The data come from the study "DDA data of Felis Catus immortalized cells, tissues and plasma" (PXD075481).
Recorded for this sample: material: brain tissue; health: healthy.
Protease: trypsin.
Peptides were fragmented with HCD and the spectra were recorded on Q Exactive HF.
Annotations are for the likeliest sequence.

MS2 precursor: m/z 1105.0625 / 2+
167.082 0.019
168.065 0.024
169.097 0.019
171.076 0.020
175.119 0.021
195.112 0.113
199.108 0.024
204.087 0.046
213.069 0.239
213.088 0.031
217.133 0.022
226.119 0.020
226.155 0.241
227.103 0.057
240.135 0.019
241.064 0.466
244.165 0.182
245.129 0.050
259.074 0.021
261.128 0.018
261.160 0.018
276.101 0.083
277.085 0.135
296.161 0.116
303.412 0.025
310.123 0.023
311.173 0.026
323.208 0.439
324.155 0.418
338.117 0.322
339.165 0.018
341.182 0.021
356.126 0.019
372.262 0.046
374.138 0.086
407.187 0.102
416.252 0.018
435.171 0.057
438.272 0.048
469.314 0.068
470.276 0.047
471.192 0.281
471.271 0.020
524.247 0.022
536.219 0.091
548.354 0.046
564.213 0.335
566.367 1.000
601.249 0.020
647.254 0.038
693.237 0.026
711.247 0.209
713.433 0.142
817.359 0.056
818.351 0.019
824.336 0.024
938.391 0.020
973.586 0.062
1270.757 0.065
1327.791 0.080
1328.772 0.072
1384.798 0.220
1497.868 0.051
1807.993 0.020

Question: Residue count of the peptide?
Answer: Its length is 20 residues.

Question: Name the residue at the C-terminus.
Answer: It is lysine (K).

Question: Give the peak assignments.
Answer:
mz,ion
244.165,y2 +PK
372.262,y3 +K
469.314,y4 +P
566.367,y5 +P
713.433,y6 +F
973.586,y8 +FI
1270.757,y11 +PSI
1327.791,y12 +G
1384.798,y13 +G
1497.868,y14 +L
226.155,y2-H2O
323.208,internal PPK
324.155,internal PPE
470.276,internal FPPK

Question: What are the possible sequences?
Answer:
#1 C[+57.0215]PPPEMLGGPSIFIFPPKPK | 0.90

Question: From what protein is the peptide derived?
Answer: Ig-like domain-containing protein (A0ABI7Y1J8), residues 251 to 270; number of other genes with the same peptide: 14.

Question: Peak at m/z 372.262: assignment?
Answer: m/z 372.262 represents y3, namely the last 3 residues (KPK), charge 1+.

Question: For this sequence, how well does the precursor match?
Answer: The mass error is -16.8 ppm, as the calculated m/z is 1105.0810.